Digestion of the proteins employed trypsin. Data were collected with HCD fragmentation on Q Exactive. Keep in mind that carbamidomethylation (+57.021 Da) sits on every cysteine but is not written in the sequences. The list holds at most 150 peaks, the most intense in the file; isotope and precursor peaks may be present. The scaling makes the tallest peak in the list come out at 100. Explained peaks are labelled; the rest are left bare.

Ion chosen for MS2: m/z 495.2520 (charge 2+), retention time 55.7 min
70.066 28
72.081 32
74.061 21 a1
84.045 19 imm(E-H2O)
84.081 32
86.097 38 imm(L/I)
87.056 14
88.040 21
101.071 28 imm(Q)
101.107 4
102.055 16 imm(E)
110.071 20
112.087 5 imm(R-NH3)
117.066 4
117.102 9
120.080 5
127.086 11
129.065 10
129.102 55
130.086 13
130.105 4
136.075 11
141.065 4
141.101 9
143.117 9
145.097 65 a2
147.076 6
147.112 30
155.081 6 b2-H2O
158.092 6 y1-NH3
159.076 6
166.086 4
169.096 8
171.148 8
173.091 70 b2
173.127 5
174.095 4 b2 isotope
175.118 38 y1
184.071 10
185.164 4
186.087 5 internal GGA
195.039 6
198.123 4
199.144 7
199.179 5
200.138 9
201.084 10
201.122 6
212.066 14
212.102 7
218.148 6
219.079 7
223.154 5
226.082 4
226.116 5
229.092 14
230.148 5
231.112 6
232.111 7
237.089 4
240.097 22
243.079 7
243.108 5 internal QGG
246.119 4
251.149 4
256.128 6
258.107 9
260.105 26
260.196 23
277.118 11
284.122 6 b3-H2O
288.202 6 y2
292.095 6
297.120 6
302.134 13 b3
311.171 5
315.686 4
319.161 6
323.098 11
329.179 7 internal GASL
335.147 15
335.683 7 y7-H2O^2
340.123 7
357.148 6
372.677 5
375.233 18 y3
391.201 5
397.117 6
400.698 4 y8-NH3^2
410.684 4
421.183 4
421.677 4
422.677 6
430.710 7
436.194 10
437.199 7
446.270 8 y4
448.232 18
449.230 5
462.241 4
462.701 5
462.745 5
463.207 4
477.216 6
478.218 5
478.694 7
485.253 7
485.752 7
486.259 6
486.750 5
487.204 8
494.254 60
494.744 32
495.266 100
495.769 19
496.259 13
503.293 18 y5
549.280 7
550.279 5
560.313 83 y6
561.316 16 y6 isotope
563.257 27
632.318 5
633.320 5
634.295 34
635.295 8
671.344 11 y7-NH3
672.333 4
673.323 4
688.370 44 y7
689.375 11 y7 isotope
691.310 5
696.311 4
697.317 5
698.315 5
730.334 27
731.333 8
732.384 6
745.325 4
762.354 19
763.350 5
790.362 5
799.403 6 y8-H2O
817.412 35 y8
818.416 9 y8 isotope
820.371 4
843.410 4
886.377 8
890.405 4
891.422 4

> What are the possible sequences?
TAEQGGASLR - almost certain, 99%
Apparently also in the isolation window: NNQADLCR (2+), giving b2 229.092, y2 335.147, b3 357.148, y3 448.232, y4 563.257, y5 634.295, y6 762.354